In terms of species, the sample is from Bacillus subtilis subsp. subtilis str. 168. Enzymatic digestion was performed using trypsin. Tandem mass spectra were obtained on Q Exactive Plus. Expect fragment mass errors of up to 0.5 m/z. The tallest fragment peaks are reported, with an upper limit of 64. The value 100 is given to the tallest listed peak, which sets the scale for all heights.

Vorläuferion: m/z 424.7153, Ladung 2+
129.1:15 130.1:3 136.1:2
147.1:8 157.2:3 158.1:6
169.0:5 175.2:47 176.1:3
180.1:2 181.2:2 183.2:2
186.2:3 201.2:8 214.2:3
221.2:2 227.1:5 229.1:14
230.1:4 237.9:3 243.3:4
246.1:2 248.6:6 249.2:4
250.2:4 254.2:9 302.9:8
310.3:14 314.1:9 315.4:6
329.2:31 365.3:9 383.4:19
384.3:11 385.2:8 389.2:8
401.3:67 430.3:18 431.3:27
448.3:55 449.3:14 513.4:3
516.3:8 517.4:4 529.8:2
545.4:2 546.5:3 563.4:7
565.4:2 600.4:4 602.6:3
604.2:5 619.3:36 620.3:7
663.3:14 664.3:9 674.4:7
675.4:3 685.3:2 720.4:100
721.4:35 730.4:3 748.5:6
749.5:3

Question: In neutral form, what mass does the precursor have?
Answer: Computed: 847.416 Da. Method: (m/z − 1.00728) × 2.

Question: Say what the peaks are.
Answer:
- 175.2: y1
- 401.3: y3
- 516.3: y4
- 663.3: y5
- 720.4: y6
- 186.2: b2
- 448.3: b4
- 545.4: b5
- 674.4: b6
- 157.2: y1-H2O
- 430.3: b4-H2O
- 449.3: b4 isotope
- 675.4: b6 isotope
- 721.4: y6 isotope

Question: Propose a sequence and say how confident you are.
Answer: KGFDPER, probability 0.99

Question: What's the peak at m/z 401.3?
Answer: m/z 401.3 corresponds to y3, i.e. the last 3 residues (PER), charge 1+.

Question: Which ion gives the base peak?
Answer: The peak at m/z 720.4 is the ion y6, which here means the last 6 residues (GFDPER), charge 1+.